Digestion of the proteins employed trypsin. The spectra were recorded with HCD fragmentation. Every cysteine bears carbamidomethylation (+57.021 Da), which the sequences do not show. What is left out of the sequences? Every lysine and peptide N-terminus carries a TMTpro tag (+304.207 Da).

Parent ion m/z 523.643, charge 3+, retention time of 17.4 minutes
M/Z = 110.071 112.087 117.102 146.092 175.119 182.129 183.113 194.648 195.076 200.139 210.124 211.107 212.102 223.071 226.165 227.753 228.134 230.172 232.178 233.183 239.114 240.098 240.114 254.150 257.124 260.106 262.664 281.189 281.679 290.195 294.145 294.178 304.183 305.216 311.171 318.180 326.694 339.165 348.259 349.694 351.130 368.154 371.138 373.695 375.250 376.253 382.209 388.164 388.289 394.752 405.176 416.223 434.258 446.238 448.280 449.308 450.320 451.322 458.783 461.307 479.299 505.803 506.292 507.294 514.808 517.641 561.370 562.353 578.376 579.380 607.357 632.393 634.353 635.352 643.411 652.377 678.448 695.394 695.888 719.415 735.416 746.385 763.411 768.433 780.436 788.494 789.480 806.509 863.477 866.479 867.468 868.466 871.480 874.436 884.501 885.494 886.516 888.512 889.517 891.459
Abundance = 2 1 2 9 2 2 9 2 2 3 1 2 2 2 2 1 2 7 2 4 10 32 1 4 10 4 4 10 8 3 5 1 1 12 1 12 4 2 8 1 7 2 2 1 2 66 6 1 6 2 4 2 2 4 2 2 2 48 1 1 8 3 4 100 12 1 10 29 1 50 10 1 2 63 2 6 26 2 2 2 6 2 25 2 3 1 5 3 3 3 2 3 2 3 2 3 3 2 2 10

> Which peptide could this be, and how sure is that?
{"AMQQQVQK": "near certain"}

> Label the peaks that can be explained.
m/z 507.294: b2
m/z 376.253: b1
m/z 635.352: b3
m/z 579.380: y2
m/z 451.322: y1
m/z 562.353: y2-17
m/z 678.448: y3
m/z 763.411: b4
m/z 305.216: intact tag
m/z 257.124: internal QQ
m/z 561.370: y2-18
m/z 607.357: a3
m/z 281.679: y2-17^2
m/z 479.299: a2
m/z 348.259: a1
m/z 735.416: a4
m/z 789.480: y4-17
m/z 260.106: internal MQ
m/z 806.509: y4
m/z 874.436: b5-17
m/z 200.139: internal QV-28
m/z 290.195: y2^2
m/z 226.165: y1^2
m/z 746.385: b4-17
m/z 228.134: internal QV
m/z 517.641: precursor-18^3
m/z 388.164: internal MQQ
m/z 788.494: y4-18

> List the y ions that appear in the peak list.
y1, y2, y3 and y4.

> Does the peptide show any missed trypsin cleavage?
None.